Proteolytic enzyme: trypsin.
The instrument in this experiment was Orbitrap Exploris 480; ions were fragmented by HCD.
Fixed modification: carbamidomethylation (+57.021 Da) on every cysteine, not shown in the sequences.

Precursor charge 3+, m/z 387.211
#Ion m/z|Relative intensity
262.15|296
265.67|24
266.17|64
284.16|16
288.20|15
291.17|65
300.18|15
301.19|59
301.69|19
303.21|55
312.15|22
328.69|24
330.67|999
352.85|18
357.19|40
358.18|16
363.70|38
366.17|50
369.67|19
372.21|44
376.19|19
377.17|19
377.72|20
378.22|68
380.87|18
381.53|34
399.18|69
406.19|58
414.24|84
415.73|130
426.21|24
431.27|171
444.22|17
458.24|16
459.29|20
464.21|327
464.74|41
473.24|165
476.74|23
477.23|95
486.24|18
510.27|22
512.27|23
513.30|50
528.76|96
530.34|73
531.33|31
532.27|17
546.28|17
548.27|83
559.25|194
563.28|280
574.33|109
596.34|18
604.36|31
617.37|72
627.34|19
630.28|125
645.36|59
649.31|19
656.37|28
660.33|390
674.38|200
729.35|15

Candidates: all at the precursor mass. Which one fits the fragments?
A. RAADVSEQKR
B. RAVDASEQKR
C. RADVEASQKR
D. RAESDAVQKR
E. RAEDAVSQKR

D.

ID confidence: very high, 99%
Labelled peaks:
559.25,b5
431.27,y3
630.28,b6
530.34,y4
301.19,y5^2
303.21,y2
357.19,b3
381.53,prec-NH3^3
265.67,y4^2
426.21,b4-H2O
444.22,b4
729.35,b7
Probable co-eluting peptide: GKVEVTAADGSK [z=3] - y3 291.17, y4 406.19, y5 477.23, b5 513.30, y6 548.27, y7 649.31